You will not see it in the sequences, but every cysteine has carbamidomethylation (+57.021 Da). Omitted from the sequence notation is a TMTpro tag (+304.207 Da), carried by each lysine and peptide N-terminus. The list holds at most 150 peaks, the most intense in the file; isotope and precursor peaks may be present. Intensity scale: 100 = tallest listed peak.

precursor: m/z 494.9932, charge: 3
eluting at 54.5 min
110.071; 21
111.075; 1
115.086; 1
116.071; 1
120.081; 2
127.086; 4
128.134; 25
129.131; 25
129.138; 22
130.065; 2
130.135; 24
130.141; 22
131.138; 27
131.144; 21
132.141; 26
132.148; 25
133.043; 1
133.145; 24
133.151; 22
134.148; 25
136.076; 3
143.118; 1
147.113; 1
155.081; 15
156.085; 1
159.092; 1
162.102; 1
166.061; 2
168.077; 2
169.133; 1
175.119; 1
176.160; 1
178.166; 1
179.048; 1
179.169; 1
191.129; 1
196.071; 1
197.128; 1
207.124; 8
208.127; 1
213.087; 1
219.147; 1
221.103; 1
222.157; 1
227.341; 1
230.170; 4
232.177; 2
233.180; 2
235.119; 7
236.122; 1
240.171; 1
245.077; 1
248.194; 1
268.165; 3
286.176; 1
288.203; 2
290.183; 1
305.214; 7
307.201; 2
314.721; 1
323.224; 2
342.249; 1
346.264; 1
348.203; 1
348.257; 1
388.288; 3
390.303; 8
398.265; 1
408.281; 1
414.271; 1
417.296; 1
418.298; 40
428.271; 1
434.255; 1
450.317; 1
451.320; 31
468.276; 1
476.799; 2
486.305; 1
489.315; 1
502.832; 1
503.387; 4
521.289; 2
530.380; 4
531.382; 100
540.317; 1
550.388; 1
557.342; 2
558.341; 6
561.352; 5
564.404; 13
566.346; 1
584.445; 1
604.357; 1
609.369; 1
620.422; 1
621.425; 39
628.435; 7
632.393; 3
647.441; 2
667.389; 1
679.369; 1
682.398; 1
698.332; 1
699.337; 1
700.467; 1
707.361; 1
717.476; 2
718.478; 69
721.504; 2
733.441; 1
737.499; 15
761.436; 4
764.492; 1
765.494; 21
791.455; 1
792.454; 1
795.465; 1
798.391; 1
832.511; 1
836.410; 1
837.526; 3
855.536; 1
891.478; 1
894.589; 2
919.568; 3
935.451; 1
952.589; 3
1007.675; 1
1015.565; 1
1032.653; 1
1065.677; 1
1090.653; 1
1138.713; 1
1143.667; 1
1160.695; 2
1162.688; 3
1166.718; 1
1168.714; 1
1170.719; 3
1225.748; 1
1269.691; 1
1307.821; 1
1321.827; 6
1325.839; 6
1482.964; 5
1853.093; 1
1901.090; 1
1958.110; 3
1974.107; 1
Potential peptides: {"LLPHPGLK": "99%"}
Precursor mass error: -0.1 ppm
Cleavage: one end was not made by the enzyme
Order taken from the database: none
Peak annotations:
imm H 110.071
imm H 13C 111.075
internal PG-CO 127.086
tag reporter 128.134
tag reporter 129.131
tag reporter 129.138
tag reporter 130.135
tag reporter 130.141
tag reporter 131.138
tag reporter 131.144
tag reporter 132.141
tag reporter 132.148
tag reporter 133.145
tag reporter 133.151
tag reporter 134.148
internal PG 155.081
internal PG 13C 156.085
internal PH-CO 207.124
internal PH-CO 13C 208.127
internal PH 235.119
internal PH 13C 236.122
internal PGL 268.165
whole tag 305.214
internal LPH 348.203
a1 390.303
b1 418.298
y5²⁺ 428.271
y1 451.320
y6²⁺ 476.799
prec-NH3³⁺ 489.315
a2 503.387
b2 531.382
y2 564.404
y3 621.425
b3 628.435
y4-H2O 700.467
y4 718.478
a4 737.499
b4 765.494
y5 855.536
b6 919.568
y6 952.589
b7 1032.653
y7 1065.677
prec 1482.964

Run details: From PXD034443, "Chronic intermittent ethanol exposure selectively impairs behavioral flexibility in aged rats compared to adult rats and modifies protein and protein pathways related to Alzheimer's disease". The sample is from Rattus norvegicus. Sample details: material: hippocampus; time: aged (70 weeks old at start); tmt mix: ethanol gavage and water gavage rats; fraction: 23. Digested with trypsin. Spectrometer: Q Exactive HF.